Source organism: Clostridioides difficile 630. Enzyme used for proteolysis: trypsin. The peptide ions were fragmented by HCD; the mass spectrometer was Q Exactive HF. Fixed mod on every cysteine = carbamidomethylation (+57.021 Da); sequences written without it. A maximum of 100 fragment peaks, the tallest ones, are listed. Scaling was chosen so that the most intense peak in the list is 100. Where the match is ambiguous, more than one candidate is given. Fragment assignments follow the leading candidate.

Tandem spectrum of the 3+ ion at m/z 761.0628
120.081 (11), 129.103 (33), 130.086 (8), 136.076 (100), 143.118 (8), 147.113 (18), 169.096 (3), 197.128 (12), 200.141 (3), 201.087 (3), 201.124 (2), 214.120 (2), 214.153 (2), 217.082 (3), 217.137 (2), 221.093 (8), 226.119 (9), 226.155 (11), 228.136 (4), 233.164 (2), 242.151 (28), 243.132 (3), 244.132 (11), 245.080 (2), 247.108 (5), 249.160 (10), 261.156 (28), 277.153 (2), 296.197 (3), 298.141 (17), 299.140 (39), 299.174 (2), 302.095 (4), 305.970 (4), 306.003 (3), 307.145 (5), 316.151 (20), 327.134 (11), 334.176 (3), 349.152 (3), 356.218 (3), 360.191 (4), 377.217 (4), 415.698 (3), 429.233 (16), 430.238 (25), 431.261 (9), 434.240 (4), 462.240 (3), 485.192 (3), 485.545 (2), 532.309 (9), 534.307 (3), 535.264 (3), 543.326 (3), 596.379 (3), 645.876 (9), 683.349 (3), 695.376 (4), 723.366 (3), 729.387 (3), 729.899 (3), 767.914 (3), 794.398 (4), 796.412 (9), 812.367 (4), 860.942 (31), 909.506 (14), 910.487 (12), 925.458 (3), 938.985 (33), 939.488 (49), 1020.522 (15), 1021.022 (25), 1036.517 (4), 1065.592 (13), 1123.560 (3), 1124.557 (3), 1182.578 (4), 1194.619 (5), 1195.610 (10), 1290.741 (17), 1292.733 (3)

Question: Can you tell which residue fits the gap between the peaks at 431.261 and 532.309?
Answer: Observed difference: 101.048. Matching residue: threonine (T). Residue mass: 101.048.

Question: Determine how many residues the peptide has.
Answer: Length: 22 residues.

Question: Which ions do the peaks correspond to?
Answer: 147.113 -> y1; 261.156 -> y2; 431.261 -> y4; 532.309 -> y5; 695.376 -> y6; 796.412 -> y7; 909.506 -> y8; 1065.592 -> y10; 1290.741 -> y12; 645.876 -> y12 2+; 767.914 -> y14 2+; 860.942 -> y16 2+; 910.487 -> y17 2+; 938.985 -> y18 2+; 1020.522 -> y19 2+; 242.151 -> b3; 462.240 -> b5; 129.103 -> y1-H2O; 130.086 -> y1-NH3; 244.132 -> y2-NH3; 214.153 -> a3; 434.240 -> a5; 200.141 -> internal IN-CO; 214.120 -> internal GVG; 221.093 -> internal YG; 226.155 -> internal PK; 228.136 -> internal IN; 249.160 -> internal LY-CO; 277.153 -> internal LY; 334.176 -> internal GLY; 596.379 -> internal PKGVLT; 136.076 -> Imm-Y; 939.488 -> y18 2+ 13C; 1021.022 -> y19 2+ 13C

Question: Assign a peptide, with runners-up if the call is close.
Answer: AGLYGVGEDEPKGVLTYTGINK (high)

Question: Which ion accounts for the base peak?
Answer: The peak at m/z 136.076 comes from Imm-Y, that is, the immonium ion of tyrosine.

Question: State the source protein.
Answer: Phage capsid family (CD630_p040, Q17ZS7), residues 286 to 307.

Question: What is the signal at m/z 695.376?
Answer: Peak at m/z 695.376, assigned y6: the last 6 residues (YTGINK), charge 1+.